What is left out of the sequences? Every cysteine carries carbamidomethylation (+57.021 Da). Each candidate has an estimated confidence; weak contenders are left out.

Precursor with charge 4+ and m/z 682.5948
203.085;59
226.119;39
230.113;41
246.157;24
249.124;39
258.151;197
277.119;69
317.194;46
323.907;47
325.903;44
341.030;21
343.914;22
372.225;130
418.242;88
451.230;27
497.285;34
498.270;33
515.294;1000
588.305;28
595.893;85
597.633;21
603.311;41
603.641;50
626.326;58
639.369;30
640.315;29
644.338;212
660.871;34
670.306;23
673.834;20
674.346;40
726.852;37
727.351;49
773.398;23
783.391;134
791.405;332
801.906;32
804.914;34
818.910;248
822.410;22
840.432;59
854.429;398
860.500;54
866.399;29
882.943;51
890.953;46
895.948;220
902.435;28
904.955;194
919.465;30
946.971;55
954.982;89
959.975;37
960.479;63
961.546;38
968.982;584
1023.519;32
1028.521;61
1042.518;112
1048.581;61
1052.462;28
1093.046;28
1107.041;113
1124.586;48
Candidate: STYRTQEGEMRILAATQFEPTAAR
Reliability: 99%
Modified residues: none
Chemical formula: C116H187N35O39S
Calculated monoisotopic mass: 2726.3446 Da
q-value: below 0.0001
Assigned peaks:
246.157  y2
317.194  y3
418.242  y4
515.294  y5
258.151  y5++
644.338  y6
791.405  y7
919.465  y8
866.399  b7
1052.462  b9
670.306  b11++
726.852  b12++
783.391  b13++
818.910  b14++
854.429  b15++
904.955  b16++
603.641  b16+++
968.982  b17++
1042.518  b18++
1107.041  b19++
497.285  y5-H2O
498.270  y5-NH3
626.326  y6-H2O
773.398  y7-H2O
902.435  y8-NH3
451.230  y8-H2O++
895.948  b16-H2O++
959.975  b17-H2O++
230.113  int(TQ)
249.124  int(FE-CO)
277.119  int(FE)
727.351  b12++ isotope
960.479  b17-H2O++ isotope

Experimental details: Material from Mus musculus was analysed. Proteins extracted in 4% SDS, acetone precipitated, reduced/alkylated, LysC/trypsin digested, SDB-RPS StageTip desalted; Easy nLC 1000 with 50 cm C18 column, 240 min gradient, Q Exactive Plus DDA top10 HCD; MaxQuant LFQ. Sample details: material: primary hepatocytes; genotype: liver-specific Cluh knockout. Protease: trypsin. Fragmented using HCD.